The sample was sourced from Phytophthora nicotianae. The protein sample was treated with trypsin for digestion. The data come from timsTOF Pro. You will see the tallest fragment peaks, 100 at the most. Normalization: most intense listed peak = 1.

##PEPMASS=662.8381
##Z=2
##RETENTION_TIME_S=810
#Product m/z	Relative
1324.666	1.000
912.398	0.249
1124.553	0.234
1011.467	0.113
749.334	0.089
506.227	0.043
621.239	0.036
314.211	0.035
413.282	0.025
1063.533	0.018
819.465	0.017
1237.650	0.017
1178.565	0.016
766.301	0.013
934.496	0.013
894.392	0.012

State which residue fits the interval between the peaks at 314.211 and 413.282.
Observed 99.071, residue mass 99.068, matched to valine (V).

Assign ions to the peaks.
621.239 y5+, 749.334 y6+ +K, 912.398 y7+ +Y, 1011.467 y8+ +V, 1124.553 y9+ +L, 314.211 b3+ +SIL, 413.282 b4+ +V, 819.465 b7+ +YKD, 934.496 b8+ +D, 1063.533 b9+ +E, 1178.565 b10+ +D, 894.392 y7-H2O+, 1324.666 prec+

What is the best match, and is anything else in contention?
SILVYKDDEDK, 0.99

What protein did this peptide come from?
Proteasome subunit beta (L914_03546, W2JLM1), residues 24 to 34; number of other genes with the same peptide: 2.

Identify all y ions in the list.
y5, y6, y7, y8 and y9.

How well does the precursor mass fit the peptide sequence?
With a calculated m/z of 662.8352, the error comes to +4.4 ppm.